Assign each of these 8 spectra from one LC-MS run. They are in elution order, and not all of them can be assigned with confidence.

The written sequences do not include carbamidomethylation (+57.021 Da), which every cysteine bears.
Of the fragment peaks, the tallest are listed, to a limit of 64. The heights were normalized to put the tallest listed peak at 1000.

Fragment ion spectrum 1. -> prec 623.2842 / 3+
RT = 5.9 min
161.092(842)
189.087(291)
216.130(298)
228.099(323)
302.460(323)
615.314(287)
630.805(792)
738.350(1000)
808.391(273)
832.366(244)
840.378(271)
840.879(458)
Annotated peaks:
* 630.805 = y10 2+
* 738.350 = y12 2+
* 840.378 = y14 2+
* 189.087 = b2
* 228.099 = b3-H2O
* 161.092 = a2
* 840.879 = y14 2+ iso1
Likeliest peptide: TSGM(ox)SQYSEGKQQQHR (60%); alternatively other (40%)
Neutral mass: 1866.831 Da

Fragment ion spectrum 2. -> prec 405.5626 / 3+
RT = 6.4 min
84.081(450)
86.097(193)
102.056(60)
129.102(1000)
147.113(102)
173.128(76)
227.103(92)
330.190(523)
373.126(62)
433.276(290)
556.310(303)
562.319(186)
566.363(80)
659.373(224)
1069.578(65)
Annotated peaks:
* 147.113 = y1
* 433.276 = y4
* 562.319 = y5
* 659.373 = y6
* 330.190 = y6 2+
* 556.310 = b5
* 129.102 = y1-H2O
* 227.103 = int PE
* 84.081 = imm K-NH3
* 86.097 = imm L/I
* 102.056 = imm E
Likeliest peptide: KIAQDPEASKK (90%)
Modifications: none | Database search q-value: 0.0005 | Neutral mass: 1213.666 Da | Order not fixed by the main ion series: K1-D5, A8-K10

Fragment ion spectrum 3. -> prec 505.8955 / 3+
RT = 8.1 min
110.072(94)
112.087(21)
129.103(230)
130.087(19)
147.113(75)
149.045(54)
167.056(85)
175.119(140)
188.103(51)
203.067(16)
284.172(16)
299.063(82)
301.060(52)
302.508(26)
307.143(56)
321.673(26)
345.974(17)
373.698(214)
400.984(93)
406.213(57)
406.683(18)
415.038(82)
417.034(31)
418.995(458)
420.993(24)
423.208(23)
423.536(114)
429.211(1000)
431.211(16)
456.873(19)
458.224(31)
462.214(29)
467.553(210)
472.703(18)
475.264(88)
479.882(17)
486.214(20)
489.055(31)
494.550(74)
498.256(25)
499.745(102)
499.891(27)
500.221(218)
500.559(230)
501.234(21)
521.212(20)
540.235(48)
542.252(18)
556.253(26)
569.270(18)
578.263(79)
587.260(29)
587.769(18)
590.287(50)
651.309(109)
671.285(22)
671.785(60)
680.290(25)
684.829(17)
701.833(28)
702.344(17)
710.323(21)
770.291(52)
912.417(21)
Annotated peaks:
* 175.119 = y1
* 475.264 = y4
* 590.287 = y5
* 373.698 = y6 2+
* 431.211 = y7 2+
* 499.745 = y8 2+
* 429.211 = y10 3+
* 467.553 = y11 3+
* 770.291 = b6
* 521.212 = b8 2+
* 671.285 = b11 2+
* 569.270 = y9-NH3 2+
* 203.067 = a2
* 499.891 = precursor-H2O 3+
* 500.221 = precursor-NH3 3+
* 540.235 = int DMRH
* 110.072 = imm H
* 112.087 = imm R-NH3
* 500.559 = precursor-NH3 3+ iso1
Likeliest peptide: DDMRHDRDSVNR (99%)
Modifications: none | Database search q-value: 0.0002 | Neutral mass: 1514.665 Da | Order not fixed by the main ion series: M3-R4, S9-N11

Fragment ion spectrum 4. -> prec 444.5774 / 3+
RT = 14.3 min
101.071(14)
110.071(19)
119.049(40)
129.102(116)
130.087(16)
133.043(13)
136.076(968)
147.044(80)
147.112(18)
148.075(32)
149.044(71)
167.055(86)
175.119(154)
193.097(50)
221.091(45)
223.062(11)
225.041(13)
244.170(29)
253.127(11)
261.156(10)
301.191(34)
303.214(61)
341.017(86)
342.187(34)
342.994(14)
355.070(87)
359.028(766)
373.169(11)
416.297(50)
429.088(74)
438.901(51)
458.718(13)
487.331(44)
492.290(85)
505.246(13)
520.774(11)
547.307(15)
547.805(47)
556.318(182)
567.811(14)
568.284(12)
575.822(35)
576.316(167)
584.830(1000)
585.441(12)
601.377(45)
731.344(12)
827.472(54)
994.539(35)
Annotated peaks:
* 175.119 = y1
* 303.214 = y2
* 416.297 = y3
* 487.331 = y4
* 244.170 = y4 2+
* 601.377 = y5
* 301.191 = y5 2+
* 827.472 = y7
* 492.290 = y8 2+
* 556.318 = y9 2+
* 584.830 = y10 2+
* 221.091 = b2
* 505.246 = b4
* 253.127 = b4 2+
* 731.344 = b6
* 458.718 = b8 2+
* 547.307 = y9-H2O 2+
* 547.805 = y9-NH3 2+
* 575.822 = y10-H2O 2+
* 576.316 = y10-NH3 2+
* 193.097 = a2
* 438.901 = precursor-NH3 3+
* 342.187 = int GQR
* 101.071 = imm Q
* 136.076 = imm Y
Likeliest peptide: YGQRPENALKR (99%)
Modifications: none | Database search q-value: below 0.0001 | Neutral mass: 1330.710 Da | Order not fixed by the main ion series: P5-E6

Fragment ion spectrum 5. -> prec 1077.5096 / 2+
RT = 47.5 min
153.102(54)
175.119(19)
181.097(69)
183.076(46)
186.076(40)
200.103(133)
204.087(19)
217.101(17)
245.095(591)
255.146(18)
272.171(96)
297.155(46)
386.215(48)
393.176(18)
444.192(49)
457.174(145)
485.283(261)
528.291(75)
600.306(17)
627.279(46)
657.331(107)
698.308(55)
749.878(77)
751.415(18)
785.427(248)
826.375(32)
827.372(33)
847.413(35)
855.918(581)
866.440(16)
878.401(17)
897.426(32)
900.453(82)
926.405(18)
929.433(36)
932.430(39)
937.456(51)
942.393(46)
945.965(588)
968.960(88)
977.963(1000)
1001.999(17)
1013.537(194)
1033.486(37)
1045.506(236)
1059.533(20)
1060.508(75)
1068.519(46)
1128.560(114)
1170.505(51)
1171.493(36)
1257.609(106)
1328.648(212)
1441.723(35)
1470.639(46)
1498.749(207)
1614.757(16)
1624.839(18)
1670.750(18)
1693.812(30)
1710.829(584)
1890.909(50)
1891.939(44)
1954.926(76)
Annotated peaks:
* 175.119 = y1
* 272.171 = y2
* 386.215 = y3
* 485.283 = y4
* 600.306 = y5
* 657.331 = y6
* 785.427 = y7
* 900.453 = y8
* 1013.537 = y9
* 1128.560 = y10
* 1257.609 = y11
* 1328.648 = y12
* 1441.723 = y13
* 1498.749 = y14
* 749.878 = y14 2+
* 1710.829 = y16
* 855.918 = y16 2+
* 929.433 = y17 2+
* 1954.926 = y18
* 977.963 = y18 2+
* 200.103 = b2
* 297.155 = b3
* 444.192 = b4
* 826.375 = b8
* 255.146 = y2-NH3
* 1693.812 = y16-NH3
* 847.413 = y16-NH3 2+
* 1890.909 = y18-CH4SO
* 945.965 = y18-CH4SO 2+
* 968.960 = y18-H2O 2+
* 1033.486 = y19-NH3 2+
* 183.076 = b2-NH3
* 1045.506 = precursor-CH4SO 2+
* 217.101 = int PM(ox)-CO
* 245.095 = int PM(ox)
* 457.174 = int PM(ox)PD
* 627.279 = int PM(ox)PDGL
* 827.372 = b8 iso1
Likeliest peptide: AQPM(ox)PDGLAEDIDKGDVNPR (99%)
Modifications: oxidation on M4 | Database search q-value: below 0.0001 | Neutral mass: 2153.005 Da | Order not fixed by the main ion series: A1-Q2, P5-D6

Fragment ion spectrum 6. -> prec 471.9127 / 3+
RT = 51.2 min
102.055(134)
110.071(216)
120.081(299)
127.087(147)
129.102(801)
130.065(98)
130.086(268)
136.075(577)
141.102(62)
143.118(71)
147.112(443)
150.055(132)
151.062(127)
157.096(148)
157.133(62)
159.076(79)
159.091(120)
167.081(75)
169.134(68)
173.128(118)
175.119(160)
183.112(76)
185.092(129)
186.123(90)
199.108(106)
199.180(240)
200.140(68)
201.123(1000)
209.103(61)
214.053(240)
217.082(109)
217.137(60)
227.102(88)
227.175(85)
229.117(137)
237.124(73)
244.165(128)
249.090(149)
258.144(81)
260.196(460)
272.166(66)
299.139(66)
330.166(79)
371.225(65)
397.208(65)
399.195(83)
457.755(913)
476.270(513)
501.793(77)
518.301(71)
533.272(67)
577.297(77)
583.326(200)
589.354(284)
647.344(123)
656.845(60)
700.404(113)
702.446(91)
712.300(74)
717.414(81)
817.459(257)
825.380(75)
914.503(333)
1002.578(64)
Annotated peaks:
* 147.112 = y1
* 260.196 = y2
* 476.270 = y4
* 589.354 = y5
* 702.446 = y6
* 817.459 = y7
* 1002.578 = y9
* 501.793 = y9 2+
* 583.326 = y10 2+
* 656.845 = y11 2+
* 249.090 = b2
* 299.139 = b5 2+
* 712.300 = b6
* 825.380 = b7
* 129.102 = y1-H2O
* 130.086 = y1-NH3
* 371.225 = y3-H2O
* 185.092 = b2-CH4SO
* 533.272 = b5-CH4SO
* 330.166 = int ISE
* 102.055 = imm E
* 136.075 = imm Y
Likeliest peptide: TM(ox)YGKDLISELK (99%)
Modifications: oxidation on M2 | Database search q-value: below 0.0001 | Neutral mass: 1412.716 Da | Order not fixed by the main ion series: G4-K5, S9-E10

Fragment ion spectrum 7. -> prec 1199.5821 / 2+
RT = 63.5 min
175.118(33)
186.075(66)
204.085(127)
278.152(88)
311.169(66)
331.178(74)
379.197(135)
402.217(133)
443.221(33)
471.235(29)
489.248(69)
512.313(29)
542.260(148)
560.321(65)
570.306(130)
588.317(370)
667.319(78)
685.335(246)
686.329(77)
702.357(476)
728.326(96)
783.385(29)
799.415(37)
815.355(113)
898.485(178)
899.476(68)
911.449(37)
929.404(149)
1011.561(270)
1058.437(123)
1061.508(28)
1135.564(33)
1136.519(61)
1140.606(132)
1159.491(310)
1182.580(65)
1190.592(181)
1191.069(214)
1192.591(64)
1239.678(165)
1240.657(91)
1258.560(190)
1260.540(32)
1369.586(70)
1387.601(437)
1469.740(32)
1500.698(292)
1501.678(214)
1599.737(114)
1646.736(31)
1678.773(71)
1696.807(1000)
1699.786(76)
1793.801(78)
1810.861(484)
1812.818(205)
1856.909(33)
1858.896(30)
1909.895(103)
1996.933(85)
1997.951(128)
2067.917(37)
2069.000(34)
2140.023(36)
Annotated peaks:
* 278.152 = y2
* 379.197 = y3
* 542.260 = y4
* 728.326 = y6
* 815.355 = y7
* 929.404 = y8
* 1058.437 = y9
* 1159.491 = y10
* 1258.560 = y11
* 1387.601 = y12
* 1500.698 = y13
* 1599.737 = y14
* 1696.807 = y15
* 1810.861 = y16
* 1909.895 = y17
* 1996.933 = y18
* 331.178 = b3
* 402.217 = b4
* 489.248 = b5
* 588.317 = b6
* 702.357 = b7
* 799.415 = b8
* 898.485 = b9
* 1011.561 = b10
* 1140.606 = b11
* 1239.678 = b12
* 1469.740 = b14
* 1856.909 = b18
* 1369.586 = y12-H2O
* 1678.773 = y15-H2O
* 1793.801 = y16-NH3
* 1061.508 = y20-NH3 2+
* 471.235 = b5-H2O
* 570.306 = b6-H2O
* 685.335 = b7-NH3
* 560.321 = a6
* 1190.592 = precursor-H2O 2+
* 1191.069 = precursor-NH3 2+
* 311.169 = int VNP
* 1997.951 = y18 iso1
Likeliest peptide: KMAASVNPVIEVTENSGEYTMK (99%)
Modifications: none | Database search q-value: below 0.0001 | Neutral mass: 2397.150 Da | Order not fixed by the main ion series: K1-A3, G17-E18, M21-K22

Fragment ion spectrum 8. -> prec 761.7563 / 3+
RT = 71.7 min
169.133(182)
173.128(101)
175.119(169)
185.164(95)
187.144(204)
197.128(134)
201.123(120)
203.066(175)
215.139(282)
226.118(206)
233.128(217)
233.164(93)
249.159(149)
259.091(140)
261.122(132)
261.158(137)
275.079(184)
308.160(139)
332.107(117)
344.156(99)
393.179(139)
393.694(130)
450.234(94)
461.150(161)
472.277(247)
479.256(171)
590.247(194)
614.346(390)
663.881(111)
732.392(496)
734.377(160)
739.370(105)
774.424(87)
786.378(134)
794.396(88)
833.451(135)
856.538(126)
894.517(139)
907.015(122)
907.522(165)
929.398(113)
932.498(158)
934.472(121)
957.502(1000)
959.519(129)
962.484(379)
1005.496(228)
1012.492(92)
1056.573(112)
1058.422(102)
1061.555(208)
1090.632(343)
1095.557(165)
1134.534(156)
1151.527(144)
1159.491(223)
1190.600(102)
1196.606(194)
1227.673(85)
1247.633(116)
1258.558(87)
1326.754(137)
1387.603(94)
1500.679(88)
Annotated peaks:
* 472.277 = y4
* 732.392 = y6
* 957.502 = y8
* 479.256 = y8 2+
* 1056.573 = y9
* 907.015 = y16 2+
* 308.160 = b3
* 894.517 = b8
* 1090.632 = b10
* 614.346 = b11 2+
* 1326.754 = b12
* 663.881 = b12 2+
* 907.522 = y16 2+ iso1
Likeliest peptide: (pyro)-QVPYPVKVPVHVPQPYPVEK (90%)
Modifications: cyclisation to pyroglutamate on the N-terminus | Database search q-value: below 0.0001 | Neutral mass: 2282.247 Da | Order not fixed by the main ion series: Q1-P3, P5-V8, P9-V10, P13-Q14, P15-Y16, P17-K20
Likely also present: M(ox)AASVNPVIEVTENSGEYTMK [z=3] - b8 786.378, y8 929.398, y10 1159.491, y11 1258.558, y12 1387.603, y13 1500.679

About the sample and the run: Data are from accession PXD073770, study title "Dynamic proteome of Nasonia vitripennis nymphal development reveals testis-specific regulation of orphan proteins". The analysed material came from Nasonia vitripennis. Proteins were subjected to digestion with trypsin. The instrument in this experiment was Q Exactive HF.